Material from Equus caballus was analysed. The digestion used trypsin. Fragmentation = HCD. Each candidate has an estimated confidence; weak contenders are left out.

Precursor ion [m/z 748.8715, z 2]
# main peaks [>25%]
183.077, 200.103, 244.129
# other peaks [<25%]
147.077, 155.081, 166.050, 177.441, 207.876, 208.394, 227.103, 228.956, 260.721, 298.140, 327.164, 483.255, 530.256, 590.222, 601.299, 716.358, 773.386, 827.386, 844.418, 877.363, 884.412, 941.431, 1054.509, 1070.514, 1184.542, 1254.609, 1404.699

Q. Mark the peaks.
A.
y_2: 147.077
y_3: 244.129
y_7: 716.358
y_8: 773.386
y_9: 844.418
y_11: 1070.514
b_2: 200.103
y_9-NH3: 827.386
b_2-NH3: 183.077
internal-GP: 155.081
internal-PE: 227.103
internal-PEA: 298.140
internal-PEAGK: 483.255

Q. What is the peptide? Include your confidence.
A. AQLGGPEAGKSEQPGA
Match confidence: secure

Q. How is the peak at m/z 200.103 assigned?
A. m/z 200.103 = b_2; the first 2 residues (AQ), charge 1+.

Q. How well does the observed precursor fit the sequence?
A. m/z calculated: 748.8706. Resulting error: +1.2 ppm.